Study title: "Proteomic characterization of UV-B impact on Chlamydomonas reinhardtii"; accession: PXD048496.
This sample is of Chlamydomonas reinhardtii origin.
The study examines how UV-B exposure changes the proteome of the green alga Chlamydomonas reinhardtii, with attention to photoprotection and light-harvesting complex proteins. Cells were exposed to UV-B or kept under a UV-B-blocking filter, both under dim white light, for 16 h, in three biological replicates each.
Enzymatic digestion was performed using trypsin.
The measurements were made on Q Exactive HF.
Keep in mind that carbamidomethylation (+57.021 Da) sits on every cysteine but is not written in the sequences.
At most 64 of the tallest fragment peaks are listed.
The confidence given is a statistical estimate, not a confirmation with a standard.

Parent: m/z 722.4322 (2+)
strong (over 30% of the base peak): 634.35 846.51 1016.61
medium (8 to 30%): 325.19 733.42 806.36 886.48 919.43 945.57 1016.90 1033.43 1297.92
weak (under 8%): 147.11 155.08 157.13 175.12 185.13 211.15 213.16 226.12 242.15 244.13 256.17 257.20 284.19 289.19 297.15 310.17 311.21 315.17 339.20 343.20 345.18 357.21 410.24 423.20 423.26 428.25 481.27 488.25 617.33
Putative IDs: {"ALATAAVIVPNLYK": "firm"}
Mass error: +0.1 ppm
Share of listed intensity explained: 74%
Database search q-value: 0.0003
Neutral mass: 1442.850 Da
Order not fixed by the main ion series: A1-L2, P10-N11
Peak labels:
mz,ion
147.11,y1
157.13,a2
185.13,b2
213.16,int(VI)
226.12,int(ATA-H2O)
242.15,int(AAV)
244.13,int(ATA)
256.17,b3
284.19,int(AVI)
310.17,y2
315.17,int(ATAA)
325.19,int(PNL)
339.20,b4-H2O
343.20,int(TAAV)
357.21,b4
410.24,b5-H2O
423.26,y3
428.25,b5
481.27,b6-H2O
488.25,int(PNLY)
617.33,y5-NH3
634.35,y5
733.42,y6
846.51,y7
945.57,y8
1016.61,y9